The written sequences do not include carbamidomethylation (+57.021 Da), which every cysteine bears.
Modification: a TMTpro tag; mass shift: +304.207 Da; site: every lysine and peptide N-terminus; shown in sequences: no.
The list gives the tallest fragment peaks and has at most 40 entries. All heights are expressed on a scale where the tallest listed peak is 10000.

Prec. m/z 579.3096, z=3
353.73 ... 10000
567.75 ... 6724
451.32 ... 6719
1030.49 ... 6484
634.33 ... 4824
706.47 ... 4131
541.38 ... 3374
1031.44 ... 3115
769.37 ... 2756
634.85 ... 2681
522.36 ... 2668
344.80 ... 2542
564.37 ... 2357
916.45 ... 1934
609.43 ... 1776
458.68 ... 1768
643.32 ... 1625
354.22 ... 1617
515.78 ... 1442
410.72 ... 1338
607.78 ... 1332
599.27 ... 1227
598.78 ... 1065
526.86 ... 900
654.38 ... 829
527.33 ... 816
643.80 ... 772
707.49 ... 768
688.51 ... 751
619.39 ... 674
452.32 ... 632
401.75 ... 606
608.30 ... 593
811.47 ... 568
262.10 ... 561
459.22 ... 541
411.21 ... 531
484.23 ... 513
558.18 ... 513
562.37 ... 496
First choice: DYADFNPSAK 99%
Calculated monoisotopic mass: 1734.9074 Da
Explained intensity: 70%
Bond coverage: 7 of 9
From protein: Putative oxidoreductase (KY5_3731c, A0A291QAM4)
Protein's organism: Streptomyces formicae
Residues the ladder does not order: D1-A3
Ion assignments: [(353.73, "y4^2+"), (401.75, "y5-H2O^2+"), (410.72, "y5^2+"), (451.32, "y1"), (452.32, "y1 iso1"), (458.68, "b5^2+"), (484.23, "y6^2+"), (515.78, "b6^2+"), (522.36, "y2"), (564.37, "b7^2+"), (598.78, "b8-H2O^2+"), (607.78, "b8^2+"), (609.43, "y3"), (634.33, "b9-H2O^2+"), (643.32, "b9^2+"), (654.38, "b3"), (688.51, "y4-H2O"), (706.47, "y4"), (707.49, "y4 iso1"), (769.37, "b4"), (916.45, "b5"), (1030.49, "b6"), (1031.44, "b6 iso1")]

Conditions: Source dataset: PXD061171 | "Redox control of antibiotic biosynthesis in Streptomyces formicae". Origin (species): Streptomyces formicae. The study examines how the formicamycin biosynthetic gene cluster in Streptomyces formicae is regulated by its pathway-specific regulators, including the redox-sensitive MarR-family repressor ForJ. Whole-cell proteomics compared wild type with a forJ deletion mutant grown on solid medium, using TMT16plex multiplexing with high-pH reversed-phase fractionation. Experimental condition: material: whole-cell biomass; medium: SFM agar; time: 5 days growth. Protease used: trypsin. MS2 spectra: CID, acquired on Orbitrap Eclipse. Expect fragment mass errors of up to 0.5 m/z.